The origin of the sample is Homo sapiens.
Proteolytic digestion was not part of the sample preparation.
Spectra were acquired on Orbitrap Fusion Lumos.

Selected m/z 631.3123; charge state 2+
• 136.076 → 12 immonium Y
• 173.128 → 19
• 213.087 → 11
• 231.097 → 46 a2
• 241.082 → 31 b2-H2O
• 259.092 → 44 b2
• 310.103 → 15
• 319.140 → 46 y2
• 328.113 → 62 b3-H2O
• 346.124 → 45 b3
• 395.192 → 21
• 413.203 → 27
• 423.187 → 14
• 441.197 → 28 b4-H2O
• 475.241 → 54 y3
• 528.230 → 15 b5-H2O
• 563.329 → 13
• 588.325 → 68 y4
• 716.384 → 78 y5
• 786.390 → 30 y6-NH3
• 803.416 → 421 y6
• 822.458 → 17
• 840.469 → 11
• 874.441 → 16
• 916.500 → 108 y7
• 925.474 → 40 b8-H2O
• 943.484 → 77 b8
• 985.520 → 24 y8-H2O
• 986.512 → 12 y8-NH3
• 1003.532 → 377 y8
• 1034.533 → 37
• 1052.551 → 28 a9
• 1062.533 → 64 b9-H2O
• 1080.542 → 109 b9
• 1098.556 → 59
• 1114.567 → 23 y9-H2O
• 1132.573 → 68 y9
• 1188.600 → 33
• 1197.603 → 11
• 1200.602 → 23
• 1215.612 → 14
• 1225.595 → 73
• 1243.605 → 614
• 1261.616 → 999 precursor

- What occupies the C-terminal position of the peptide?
  Y, that is, tyrosine.

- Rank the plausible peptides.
  EESISQLRHY (99%)

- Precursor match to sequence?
  Theory gives m/z 631.3122; the error is then +0.1 ppm.

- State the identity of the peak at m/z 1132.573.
  That peak, m/z 1132.573, is y9: the last 9 residues (ESISQLRHY), charge 1+.